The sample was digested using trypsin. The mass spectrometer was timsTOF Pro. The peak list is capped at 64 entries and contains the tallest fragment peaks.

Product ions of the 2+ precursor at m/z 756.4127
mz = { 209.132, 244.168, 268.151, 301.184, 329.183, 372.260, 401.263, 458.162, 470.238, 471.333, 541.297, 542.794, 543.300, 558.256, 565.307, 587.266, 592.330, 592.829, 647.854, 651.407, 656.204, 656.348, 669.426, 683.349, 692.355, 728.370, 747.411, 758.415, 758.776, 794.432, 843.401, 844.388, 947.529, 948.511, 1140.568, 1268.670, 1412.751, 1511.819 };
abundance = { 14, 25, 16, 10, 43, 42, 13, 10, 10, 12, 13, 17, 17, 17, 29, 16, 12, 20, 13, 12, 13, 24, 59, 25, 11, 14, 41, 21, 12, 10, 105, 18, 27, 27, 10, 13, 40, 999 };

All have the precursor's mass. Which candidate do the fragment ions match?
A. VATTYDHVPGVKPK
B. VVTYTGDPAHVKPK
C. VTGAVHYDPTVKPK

Result: C, VTGAVHYDPTVKPK.

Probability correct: 99%
Peak assignments:
y2+ 244.17
y3+ 372.26
y4+ 471.33
y6+ 669.43
y8+ 947.53
y9++ 542.79
y10++ 592.33
y12++ 656.35
y13+ 1412.75
b4+ 329.18
b6+ 565.31
b7+ 728.37
b8+ 843.40
b11+ 1140.57
b12+ 1268.67
b13++ 683.35
y6-H2O+ 651.41
y12-NH3++ 647.85
parent-H2O++ 747.41
parent+ 1511.82
y9++ M+1 543.30